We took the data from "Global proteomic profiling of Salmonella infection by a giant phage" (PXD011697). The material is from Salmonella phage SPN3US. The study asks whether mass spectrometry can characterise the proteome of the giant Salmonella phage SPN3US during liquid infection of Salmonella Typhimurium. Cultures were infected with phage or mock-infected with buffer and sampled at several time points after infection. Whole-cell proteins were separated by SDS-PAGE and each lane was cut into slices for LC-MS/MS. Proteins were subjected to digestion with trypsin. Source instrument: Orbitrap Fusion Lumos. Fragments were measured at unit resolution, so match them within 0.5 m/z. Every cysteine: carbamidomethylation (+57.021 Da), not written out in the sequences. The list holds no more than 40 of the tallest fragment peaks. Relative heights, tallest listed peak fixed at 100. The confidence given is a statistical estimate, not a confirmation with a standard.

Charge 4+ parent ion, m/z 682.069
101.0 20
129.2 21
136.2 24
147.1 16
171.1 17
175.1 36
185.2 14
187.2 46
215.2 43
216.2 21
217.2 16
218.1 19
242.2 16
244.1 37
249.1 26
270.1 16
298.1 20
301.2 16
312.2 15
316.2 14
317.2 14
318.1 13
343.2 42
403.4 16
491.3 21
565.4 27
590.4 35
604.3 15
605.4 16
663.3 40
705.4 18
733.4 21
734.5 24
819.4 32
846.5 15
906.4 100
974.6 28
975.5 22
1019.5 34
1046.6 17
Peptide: QAADQDCVLALEDVANPHNLGGMMR
Assignment confidence: 0.45
Identified fragments: a1 = 101.0 | b3^2+ = 136.2 | y1 = 175.1 | y22^3+ = 819.4 | b17^2+ = 906.4 | b18^2+ = 974.6